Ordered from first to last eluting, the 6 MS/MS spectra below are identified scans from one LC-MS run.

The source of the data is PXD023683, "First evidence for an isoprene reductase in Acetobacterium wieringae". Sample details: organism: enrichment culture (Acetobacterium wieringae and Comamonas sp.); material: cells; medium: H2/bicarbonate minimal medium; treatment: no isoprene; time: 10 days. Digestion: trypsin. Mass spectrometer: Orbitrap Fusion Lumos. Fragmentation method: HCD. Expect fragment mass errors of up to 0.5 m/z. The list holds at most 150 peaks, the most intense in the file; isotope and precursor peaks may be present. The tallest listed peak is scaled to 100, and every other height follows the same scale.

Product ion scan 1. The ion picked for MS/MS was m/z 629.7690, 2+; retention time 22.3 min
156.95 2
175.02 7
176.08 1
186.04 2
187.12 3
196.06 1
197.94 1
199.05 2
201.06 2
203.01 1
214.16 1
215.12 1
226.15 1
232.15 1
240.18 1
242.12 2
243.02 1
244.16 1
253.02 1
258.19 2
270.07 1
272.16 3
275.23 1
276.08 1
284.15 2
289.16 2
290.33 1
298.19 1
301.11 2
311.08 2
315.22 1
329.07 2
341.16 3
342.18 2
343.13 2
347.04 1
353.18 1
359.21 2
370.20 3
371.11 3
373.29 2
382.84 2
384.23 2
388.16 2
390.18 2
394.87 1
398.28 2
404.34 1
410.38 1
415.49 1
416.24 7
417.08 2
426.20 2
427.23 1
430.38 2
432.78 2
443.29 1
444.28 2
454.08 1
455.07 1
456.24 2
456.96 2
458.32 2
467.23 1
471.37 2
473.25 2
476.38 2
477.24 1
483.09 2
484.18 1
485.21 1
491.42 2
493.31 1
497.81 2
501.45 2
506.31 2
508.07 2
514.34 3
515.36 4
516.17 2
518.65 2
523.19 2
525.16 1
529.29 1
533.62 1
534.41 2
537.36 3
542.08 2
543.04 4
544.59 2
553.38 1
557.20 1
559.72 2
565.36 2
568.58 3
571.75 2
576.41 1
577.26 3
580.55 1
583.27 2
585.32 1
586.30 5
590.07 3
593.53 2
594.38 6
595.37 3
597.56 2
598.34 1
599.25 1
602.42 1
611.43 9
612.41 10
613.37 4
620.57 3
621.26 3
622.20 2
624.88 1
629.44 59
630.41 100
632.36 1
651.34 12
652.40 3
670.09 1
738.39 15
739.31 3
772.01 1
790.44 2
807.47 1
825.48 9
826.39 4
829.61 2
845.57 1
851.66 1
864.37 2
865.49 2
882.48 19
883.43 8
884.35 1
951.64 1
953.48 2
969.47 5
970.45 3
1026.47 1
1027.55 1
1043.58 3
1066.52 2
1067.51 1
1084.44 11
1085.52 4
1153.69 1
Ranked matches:
#1 SSN(deam)SGSSGGFTNR, probability 90%
Monoisotopic mass: 1257.5222 Da
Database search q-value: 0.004
Explained peaks: y2 289.16, y3 390.18, y4 537.36, y5 594.38, y6 651.34, y7 738.39, y8 825.48, y9 882.48, y10 969.47, y5-H2O 576.41, y8-H2O 807.47, b4-H2O 359.21, b5-H2O 416.24, y11 or b12 1084.44, b5-H2O 13C 417.08, y6 13C 652.40, y7 13C 739.31, y8 13C 826.39, y9 13C 883.43

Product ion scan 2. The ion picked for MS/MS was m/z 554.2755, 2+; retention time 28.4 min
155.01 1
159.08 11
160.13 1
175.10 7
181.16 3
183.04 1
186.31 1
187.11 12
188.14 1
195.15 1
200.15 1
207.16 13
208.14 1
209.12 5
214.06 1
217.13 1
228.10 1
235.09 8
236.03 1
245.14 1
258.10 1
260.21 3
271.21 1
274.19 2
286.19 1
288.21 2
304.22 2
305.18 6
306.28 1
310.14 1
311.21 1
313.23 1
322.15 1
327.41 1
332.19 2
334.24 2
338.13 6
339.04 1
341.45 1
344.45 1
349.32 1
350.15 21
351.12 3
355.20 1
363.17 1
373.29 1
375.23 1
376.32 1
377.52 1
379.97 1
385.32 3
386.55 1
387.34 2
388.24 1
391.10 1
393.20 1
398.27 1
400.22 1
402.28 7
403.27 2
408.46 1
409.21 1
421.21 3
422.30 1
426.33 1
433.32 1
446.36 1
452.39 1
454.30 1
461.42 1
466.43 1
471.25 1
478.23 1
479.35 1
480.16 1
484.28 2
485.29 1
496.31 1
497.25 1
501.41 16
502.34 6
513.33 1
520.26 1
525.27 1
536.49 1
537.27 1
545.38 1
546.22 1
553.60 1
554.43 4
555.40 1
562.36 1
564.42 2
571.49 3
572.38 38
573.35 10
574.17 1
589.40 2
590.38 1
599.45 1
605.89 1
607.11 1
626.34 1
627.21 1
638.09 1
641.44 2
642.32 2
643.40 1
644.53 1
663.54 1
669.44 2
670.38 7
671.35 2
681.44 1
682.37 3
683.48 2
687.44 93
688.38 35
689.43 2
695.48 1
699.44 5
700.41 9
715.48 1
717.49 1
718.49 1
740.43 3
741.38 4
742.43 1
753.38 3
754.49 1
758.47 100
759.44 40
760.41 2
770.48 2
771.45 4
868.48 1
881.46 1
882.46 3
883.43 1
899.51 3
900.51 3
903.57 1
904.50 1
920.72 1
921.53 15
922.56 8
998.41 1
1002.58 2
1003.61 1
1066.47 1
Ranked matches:
#1 DAYAN(deam)AVNIR, probability 98%
Monoisotopic mass: 1106.5356 Da
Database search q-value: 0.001
Explained peaks: y1 175.10, y2 288.21, y3 402.28, y4 501.41, y5 572.38, y6 687.44, y7 758.47, y8 921.53, b2 187.11, b3 350.15, b4 421.21, y3-NH3 385.32, y6-H2O 669.44, y6-NH3 670.38, y7-H2O 740.43, y7-NH3 741.38, b6-H2O 589.40, a2 159.08, b3 13C 351.12, y3 13C 403.27, y4 13C 502.34, y5 13C 573.35, b6-H2O 13C 590.38, y6-NH3 13C 671.35, y6 13C 688.38, y7-NH3 13C 742.43, y7 13C 759.44, y8 13C 922.56

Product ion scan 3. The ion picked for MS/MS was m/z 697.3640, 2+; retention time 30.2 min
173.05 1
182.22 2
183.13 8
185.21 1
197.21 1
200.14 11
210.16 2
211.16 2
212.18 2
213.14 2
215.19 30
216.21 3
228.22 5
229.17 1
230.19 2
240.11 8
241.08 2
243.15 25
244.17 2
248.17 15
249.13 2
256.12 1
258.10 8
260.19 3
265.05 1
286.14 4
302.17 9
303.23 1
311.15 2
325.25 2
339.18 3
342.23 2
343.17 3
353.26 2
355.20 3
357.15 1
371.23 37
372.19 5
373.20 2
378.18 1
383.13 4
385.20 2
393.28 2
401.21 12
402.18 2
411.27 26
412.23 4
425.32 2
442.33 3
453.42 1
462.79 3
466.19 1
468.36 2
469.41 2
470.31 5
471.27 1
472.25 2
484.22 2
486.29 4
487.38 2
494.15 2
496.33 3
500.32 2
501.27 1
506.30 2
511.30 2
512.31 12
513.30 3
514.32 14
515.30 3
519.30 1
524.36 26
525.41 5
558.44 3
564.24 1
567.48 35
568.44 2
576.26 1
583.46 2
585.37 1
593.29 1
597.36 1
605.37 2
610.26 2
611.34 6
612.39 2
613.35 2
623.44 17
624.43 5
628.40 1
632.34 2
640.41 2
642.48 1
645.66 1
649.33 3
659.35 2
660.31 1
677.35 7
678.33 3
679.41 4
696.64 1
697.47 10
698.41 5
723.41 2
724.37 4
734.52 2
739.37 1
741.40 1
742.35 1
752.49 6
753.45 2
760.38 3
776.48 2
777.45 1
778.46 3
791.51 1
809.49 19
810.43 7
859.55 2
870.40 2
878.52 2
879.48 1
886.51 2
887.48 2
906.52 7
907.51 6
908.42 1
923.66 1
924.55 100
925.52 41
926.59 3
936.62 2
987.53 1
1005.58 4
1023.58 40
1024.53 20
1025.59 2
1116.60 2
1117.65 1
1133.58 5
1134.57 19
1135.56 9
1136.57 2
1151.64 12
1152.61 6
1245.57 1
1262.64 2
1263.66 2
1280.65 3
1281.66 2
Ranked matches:
#1 LEQVN(deam)GEVLYTK, probability 98%
Monoisotopic mass: 1392.7137 Da
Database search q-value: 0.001
Explained peaks: y2 248.17, y3 411.27, y4 524.36, y5 623.44, y6 752.49, y7 809.49, y8 924.55, y8(2+) 462.79, y9 1023.58, y9(2+) 512.31, y10 1151.64, y11 1280.65, b2 243.15, b3 371.23, b4 470.31, y2-H2O 230.19, y3-H2O 393.28, y5-H2O 605.37, y8-H2O 906.52, y9-H2O 1005.58, y10-H2O 1133.58, y10-NH3 1134.57, y11-H2O 1262.64, b3-H2O 353.26, a2 215.19, a3 343.17, a4 442.33, y10-H2O(2+) or b5-H2O 567.48, b3 13C 372.19, y3 13C 412.23, b4 13C 471.27, y4 13C 525.41, y7 13C 810.43, y8 13C 925.52, y9 13C 1024.53, y10-NH3 13C 1135.56, y10 13C 1152.61, y11 13C 1281.66

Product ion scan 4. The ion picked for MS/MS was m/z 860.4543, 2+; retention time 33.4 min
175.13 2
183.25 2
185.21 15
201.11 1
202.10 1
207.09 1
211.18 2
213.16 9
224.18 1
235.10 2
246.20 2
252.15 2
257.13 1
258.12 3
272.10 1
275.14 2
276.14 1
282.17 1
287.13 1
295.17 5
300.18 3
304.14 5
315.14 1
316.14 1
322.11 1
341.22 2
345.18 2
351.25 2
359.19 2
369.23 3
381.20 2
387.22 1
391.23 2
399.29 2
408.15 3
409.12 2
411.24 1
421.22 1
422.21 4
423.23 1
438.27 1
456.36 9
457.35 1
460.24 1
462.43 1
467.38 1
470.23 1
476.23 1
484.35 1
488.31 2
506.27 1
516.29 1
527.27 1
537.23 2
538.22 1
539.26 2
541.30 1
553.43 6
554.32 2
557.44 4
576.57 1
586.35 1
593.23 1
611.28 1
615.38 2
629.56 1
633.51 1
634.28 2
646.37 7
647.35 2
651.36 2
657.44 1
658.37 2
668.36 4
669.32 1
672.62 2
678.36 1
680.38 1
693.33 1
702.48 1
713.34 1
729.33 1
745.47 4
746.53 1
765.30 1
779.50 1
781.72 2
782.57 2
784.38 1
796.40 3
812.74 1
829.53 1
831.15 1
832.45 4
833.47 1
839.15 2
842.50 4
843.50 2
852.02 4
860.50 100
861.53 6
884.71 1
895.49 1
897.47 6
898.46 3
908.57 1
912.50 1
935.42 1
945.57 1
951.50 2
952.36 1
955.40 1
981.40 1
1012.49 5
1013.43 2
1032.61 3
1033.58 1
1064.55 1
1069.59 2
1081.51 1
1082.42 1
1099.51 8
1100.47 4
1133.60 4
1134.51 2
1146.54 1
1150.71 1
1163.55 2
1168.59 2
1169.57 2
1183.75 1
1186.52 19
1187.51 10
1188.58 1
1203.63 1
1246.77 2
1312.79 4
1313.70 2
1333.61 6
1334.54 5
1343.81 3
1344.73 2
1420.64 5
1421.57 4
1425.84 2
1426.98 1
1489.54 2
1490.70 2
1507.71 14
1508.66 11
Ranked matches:
#1 (carb)-NHIENGQDIVTPLVK, probability 85%
Monoisotopic mass: 1718.8951 Da
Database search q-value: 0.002
Explained peaks: y2 246.20, y3 359.19, y4 456.36, y5 557.44, y8 884.71, y9 1012.49, y10 1069.59, y11 1183.75, y12 1312.79, y13 1425.84, b2 295.17, b3 408.15, b4 537.23, b5 651.36, b8 951.50, b9 1064.55, b10 1163.55, y3-H2O 341.22, y4-H2O 438.27, b3-NH3 391.23, b5-NH3 634.28, b10-NH3 1146.54, b12-H2O 1343.81, a6 680.38, y4 13C 457.35, y9 13C 1013.43, y12 13C 1313.70, y13 13C 1426.98

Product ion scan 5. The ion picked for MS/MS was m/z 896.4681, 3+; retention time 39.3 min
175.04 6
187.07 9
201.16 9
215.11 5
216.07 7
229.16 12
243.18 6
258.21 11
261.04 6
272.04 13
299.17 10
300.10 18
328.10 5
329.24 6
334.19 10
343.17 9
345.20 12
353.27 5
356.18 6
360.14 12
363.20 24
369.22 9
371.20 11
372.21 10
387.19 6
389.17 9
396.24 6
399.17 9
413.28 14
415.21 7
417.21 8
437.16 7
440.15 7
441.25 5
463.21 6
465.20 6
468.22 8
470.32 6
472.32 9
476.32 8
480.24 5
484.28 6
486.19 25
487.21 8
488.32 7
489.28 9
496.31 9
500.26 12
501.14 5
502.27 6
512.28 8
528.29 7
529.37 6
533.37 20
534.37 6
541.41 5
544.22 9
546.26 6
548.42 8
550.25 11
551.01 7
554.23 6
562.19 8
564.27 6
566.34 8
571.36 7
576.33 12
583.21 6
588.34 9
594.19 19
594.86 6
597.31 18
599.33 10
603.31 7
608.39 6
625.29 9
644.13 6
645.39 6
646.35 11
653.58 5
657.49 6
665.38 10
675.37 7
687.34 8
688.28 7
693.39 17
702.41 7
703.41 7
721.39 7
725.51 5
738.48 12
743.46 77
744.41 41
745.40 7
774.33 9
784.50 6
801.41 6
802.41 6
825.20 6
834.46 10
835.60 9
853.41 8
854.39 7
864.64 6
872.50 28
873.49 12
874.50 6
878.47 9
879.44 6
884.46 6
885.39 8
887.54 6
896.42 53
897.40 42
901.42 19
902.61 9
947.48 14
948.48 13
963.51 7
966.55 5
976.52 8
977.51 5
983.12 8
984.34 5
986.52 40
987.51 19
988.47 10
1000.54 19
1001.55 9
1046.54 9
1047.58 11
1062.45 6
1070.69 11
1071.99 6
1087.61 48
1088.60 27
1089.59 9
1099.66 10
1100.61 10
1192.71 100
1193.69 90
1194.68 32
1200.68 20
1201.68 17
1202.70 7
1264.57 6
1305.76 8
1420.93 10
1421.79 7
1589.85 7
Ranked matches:
#1 VAQNPDLYVVSSDVLTNEPIGITSR, probability 99%
Monoisotopic mass: 2686.3814 Da
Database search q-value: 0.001
Specificity: one end was not made by the enzyme
Explained peaks: y1 175.04, y3 363.20, y4 476.32, y5 533.37, y6 646.35, y7 743.46, y8 872.50, y9 986.52, y10 1087.61, y11 1200.68, b3 299.17, b4 413.28, b6 625.29, b7 738.48, b8 901.42, b9 1000.54, b10 1099.66, y3-H2O 345.20, y7-H2O 725.51, b4-NH3 396.24, b7-NH3 721.39, b8-NH3 884.46, a6 597.31, y5 13C 534.37, b8 13C 902.61, y9 13C 987.51, b9 13C 1001.55, y10 13C 1088.60, y11 13C 1201.68

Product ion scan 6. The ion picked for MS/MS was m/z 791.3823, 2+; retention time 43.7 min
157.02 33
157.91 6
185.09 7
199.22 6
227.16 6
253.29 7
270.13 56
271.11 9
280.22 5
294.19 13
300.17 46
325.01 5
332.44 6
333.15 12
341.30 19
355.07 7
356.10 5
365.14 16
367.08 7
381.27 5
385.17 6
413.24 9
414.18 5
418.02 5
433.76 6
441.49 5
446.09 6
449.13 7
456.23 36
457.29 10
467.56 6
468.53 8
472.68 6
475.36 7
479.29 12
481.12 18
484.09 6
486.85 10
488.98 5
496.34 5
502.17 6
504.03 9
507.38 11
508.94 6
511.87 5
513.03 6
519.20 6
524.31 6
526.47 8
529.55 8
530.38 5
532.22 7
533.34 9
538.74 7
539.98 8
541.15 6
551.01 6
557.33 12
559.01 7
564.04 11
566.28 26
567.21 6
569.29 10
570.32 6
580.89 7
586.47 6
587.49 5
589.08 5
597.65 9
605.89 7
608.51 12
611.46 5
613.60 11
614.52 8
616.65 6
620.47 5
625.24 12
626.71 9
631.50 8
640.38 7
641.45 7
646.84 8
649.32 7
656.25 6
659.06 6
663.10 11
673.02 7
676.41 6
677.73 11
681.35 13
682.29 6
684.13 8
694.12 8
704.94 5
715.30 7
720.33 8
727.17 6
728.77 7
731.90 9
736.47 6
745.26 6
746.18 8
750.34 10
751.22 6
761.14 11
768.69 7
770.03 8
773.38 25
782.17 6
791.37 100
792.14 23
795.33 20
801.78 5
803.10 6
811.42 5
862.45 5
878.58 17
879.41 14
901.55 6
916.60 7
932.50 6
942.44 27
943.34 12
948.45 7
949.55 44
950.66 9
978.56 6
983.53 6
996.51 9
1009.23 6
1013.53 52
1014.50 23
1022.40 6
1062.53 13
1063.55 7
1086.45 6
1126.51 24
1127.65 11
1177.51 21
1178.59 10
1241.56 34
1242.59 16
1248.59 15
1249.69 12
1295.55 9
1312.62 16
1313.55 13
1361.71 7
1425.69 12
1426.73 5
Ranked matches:
#1 (carb)-ILADLAM(ox)NDSNAFK, probability 85%
Monoisotopic mass: 1580.7505 Da
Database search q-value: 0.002
Explained peaks: y2 294.19, y3 365.14, y4 479.29, y5 566.28, y6 681.35, y7 795.33, y8 942.44, y9 1013.53, y9(2+) 507.38, y10 1126.51, y11 1241.56, y12 1312.62, y13 1425.69, b1 157.02, b2 270.13, b3 341.30, b4 456.23, b5 569.29, b6 640.38, y12-NH3 1295.55, b10-NH3 1086.45, b4 13C 457.29, y5 13C 567.21, y6 13C 682.29, y8 13C 943.34, y9 13C 1014.50, y10 13C 1127.65, y11 13C 1242.59, y12 13C 1313.55, y13 13C 1426.73